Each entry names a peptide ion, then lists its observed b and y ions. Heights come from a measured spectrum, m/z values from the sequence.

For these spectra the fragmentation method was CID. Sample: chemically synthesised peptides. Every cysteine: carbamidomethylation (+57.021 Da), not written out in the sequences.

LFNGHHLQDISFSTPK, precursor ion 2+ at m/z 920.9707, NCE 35
261.160(2) "b2+"
345.213(52) "y3+"
375.203(9) "b3+"
432.224(51) "b4+"
432.245(51) "y4+"
447.732(1) "y8++"
474.246(9) "b8++"
511.761(2) "y9++"
531.759(31) "b9++"
568.303(3) "y10++"
569.283(271) "b5+"
579.314(92) "y5+"
588.301(48) "b10++"
631.817(65) "b11++"
636.833(127) "y11++"
666.346(342) "y6+"
705.352(230) "b12++"
705.362(230) "y12++"
706.342(342) "b6+"
733.873(167) "y13++"
748.868(31) "b13++"
779.430(648) "y7+"
790.894(459) "y14++"
799.392(50) "b14++"
819.426(396) "b7+"
847.918(21) "b15++"
864.429(110) "y15++"
894.457(465) "y8+"
947.485(200) "b8+"
1022.515(453) "y9+"
1062.512(704) "b9+"
1135.599(682) "y10+"
1175.596(436) "b10+"
1262.628(97) "b11+"
1272.658(1000) "y11+"
1409.696(233) "b12+"
1409.717(233) "y12+"
1466.739(67) "y13+"
1496.728(109) "b13+"
1580.782(78) "y14+"
1597.776(257) "b14+"
1694.828(2) "b15+"

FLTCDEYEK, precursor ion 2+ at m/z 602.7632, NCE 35
261.160(193) "b2+"
276.155(12) "y2+"
342.148(16) "y5++"
362.207(49) "b3+"
422.163(4) "y6++"
439.219(31) "y3+"
472.687(162) "y7++"
522.238(11) "b4+"
529.229(44) "y8++"
568.261(41) "y4+"
637.265(21) "b5+"
683.288(76) "y5+"
766.308(14) "b6+"
843.319(162) "y6+"
929.371(14) "b7+"
944.367(1000) "y7+"
1057.451(21) "y8+"
1058.414(55) "b8+"

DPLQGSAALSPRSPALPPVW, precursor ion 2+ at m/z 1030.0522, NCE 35
304.166(4) "y2+"
326.171(4) "b3+"
401.218(22) "y3+"
454.230(13) "b4+"
498.271(749) "y4+"
511.251(8) "b5+"
560.319(1) "y10++"
597.317(3) "b12++"
598.283(13) "b6+"
611.355(19) "y5+"
660.377(1) "y12++"
669.320(28) "b7+"
682.392(2) "y6+"
689.360(1) "b14++"
731.414(2) "y14++"
740.357(82) "b8+"
779.445(38) "y7+"
781.420(22) "b16++"
803.441(4) "y16++"
829.947(36) "b17++"
853.441(268) "b9+"
866.477(17) "y8+"
867.470(18) "y17++"
878.473(18) "b18++"
924.012(38) "y18++"
928.007(275) "b19++"
940.473(283) "b10+"
972.539(16) "y19++"
1022.578(9) "y9+"
1037.526(1) "b11+"
1119.631(483) "y10+"
1193.627(22) "b12+"
1206.663(413) "y11+"
1280.659(55) "b13+"
1319.747(96) "y12+"
1377.712(3) "b14+"
1390.784(80) "y13+"
1448.749(40) "b15+"
1461.821(24) "y14+"
1548.853(9) "y15+"
1561.833(1000) "b16+"
1605.875(30) "y16+"
1658.886(5) "b17+"
1733.933(3) "y17+"
1855.007(1) "b19+"

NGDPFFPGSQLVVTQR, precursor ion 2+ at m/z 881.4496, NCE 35
287.099(5) "b3+"
303.178(12) "y2+"
384.151(4) "b4+"
404.225(109) "y3+"
465.772(1) "y8++"
494.283(1) "y9++"
503.294(134) "y4+"
531.220(40) "b5+"
602.362(45) "y5+"
616.343(49) "y11++"
678.288(581) "b6+"
689.878(2) "y12++"
715.446(35) "y6+"
738.404(774) "y13++"
775.341(17) "b7+"
795.917(52) "y14++"
824.428(16) "y15++"
832.362(26) "b8+"
843.505(24) "y7+"
919.394(8) "b9+"
930.537(14) "y8+"
987.558(24) "y9+"
1047.453(22) "b10+"
1084.611(1000) "y10+"
1160.537(25) "b11+"
1231.679(121) "y11+"
1259.605(80) "b12+"
1358.674(93) "b13+"
1378.748(9) "y12+"
1459.722(12) "b14+"
1475.801(51) "y13+"
1587.780(14) "b15+"
1590.828(1) "y14+"

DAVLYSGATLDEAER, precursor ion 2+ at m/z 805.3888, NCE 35
286.140(173) "b3+"
304.162(80) "y2+"
375.199(130) "y3+"
399.224(223) "b4+"
417.204(6) "y7++"
481.233(3) "y9++"
504.241(269) "y4+"
524.749(13) "y10++"
562.287(395) "b5+"
606.281(61) "y11++"
619.268(795) "y5+"
649.319(329) "b6+"
662.823(419) "y12++"
706.341(156) "b7+"
712.357(229) "y13++"
732.352(443) "y6+"
747.875(87) "y14++"
777.378(471) "b8+"
833.400(685) "y7+"
878.425(227) "b9+"
904.437(353) "y8+"
961.458(613) "y9+"
991.509(244) "b10+"
1048.491(1000) "y10+"
1106.536(189) "b11+"
1211.554(654) "y11+"
1235.579(122) "b12+"
1306.616(119) "b13+"
1324.638(155) "y12+"
1423.706(3) "y13+"
1435.659(111) "b14+"

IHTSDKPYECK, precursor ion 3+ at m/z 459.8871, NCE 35
147.113(8) "y1+"
251.150(417) "b2+"
307.143(159) "y2+"
341.680(10) "b6++"
348.655(396) "y5++"
352.198(40) "b3+"
390.206(28) "b7++"
412.702(96) "y6++"
436.186(25) "y3+"
439.230(31) "b4+"
470.216(20) "y7++"
471.738(6) "b8++"
513.732(143) "y8++"
536.259(134) "b9++"
554.257(62) "b5+"
564.255(1000) "y9++"
599.249(58) "y4+"
616.274(105) "b10++"
632.785(148) "y10++"
682.352(79) "b6+"
696.302(204) "y5+"
779.405(4) "b7+"
824.397(17) "y6+"
939.424(6) "y7+"
942.468(1) "b8+"
1026.456(3) "y8+"
1071.510(1) "b9+"
1127.504(1) "y9+"

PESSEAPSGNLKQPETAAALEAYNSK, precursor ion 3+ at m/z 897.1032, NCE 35
256.129(2) "y4++"
291.648(3) "y5++"
314.135(65) "b3+"
348.188(25) "y3+"
356.169(17) "y6++"
401.167(26) "b4+"
448.230(22) "y8++"
511.251(54) "y4+"
519.267(59) "y10++"
530.209(54) "b5+"
582.288(162) "y5+"
599.291(15) "b12++"
601.246(223) "b6+"
634.312(24) "y12++"
663.320(116) "b13++"
682.838(101) "y13++"
698.299(24) "b7+"
711.331(239) "y6+"
746.868(35) "y14++"
785.331(47) "b8+"
810.915(94) "y15++"
824.415(245) "y7+"
826.892(86) "b16++"
842.353(67) "b9+"
862.410(132) "b17++"
867.457(125) "y16++"
897.929(4) "b18++"
924.479(37) "y17++"
933.447(114) "b19++"
952.989(46) "y18++"
956.396(30) "b10+"
966.489(192) "y9+"
989.989(25) "b20++"
996.505(49) "y19++"
1037.526(126) "y10+"
1045.032(1000) "y20++"
1054.511(83) "b21++"
1069.480(96) "b11+"
1080.550(381) "y21++"
1090.029(40) "b22++"
1138.574(151) "y11+"
1145.072(62) "y22++"
1171.561(46) "b23++"
1188.588(112) "y23++"
1197.575(157) "b12+"
1228.582(27) "b24++"
1232.104(483) "y24++"
1267.616(35) "y12+"
1296.625(31) "y25++"
1325.633(117) "b13+"
1364.669(366) "y13+"
1422.686(5) "b14+"
1492.728(50) "y14+"
1551.729(12) "b15+"
1620.823(12) "y15+"
1723.813(1) "b17+"

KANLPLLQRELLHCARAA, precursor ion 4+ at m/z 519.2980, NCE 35
159.100(2) "y3++"
161.092(2) "y2+"
200.139(72) "b2+"
229.111(8) "y6+++"
266.806(6) "y7+++"
274.634(53) "y5++"
314.182(12) "b3+"
317.193(27) "y3+"
319.205(4) "b6++"
343.164(401) "y6++"
347.515(2) "y9+++"
388.230(252) "y4+"
388.568(252) "b10+++"
399.549(53) "y10+++"
399.706(53) "y7++"
426.263(11) "b11+++"
427.266(62) "b4+"
442.235(31) "y11+++"
456.248(118) "y8++"
479.930(54) "y12+++"
524.319(11) "b5+"
548.261(789) "y5+"
549.975(528) "y14+++"
562.987(79) "b14+++"
582.348(132) "b10++"
586.666(21) "b15+++"
587.670(310) "y15+++"
598.819(42) "y10++"
625.684(663) "y16+++"
637.403(68) "b6+"
638.700(176) "b16+++"
638.890(176) "b11++"
662.379(36) "b17+++"
662.849(157) "y11++"
685.320(202) "y6+"
695.432(350) "b12++"
719.391(196) "y12++"
750.487(18) "b7+"
763.962(83) "b13++"
775.933(130) "y13++"
798.404(43) "y7+"
824.459(1000) "y14++"
878.546(16) "b8+"
879.496(5) "b15++"
881.001(97) "y15++"
911.488(5) "y8+"
938.023(5) "y16++"
957.546(1) "b16++"
1040.531(2) "y9+"
1389.858(1) "b12+"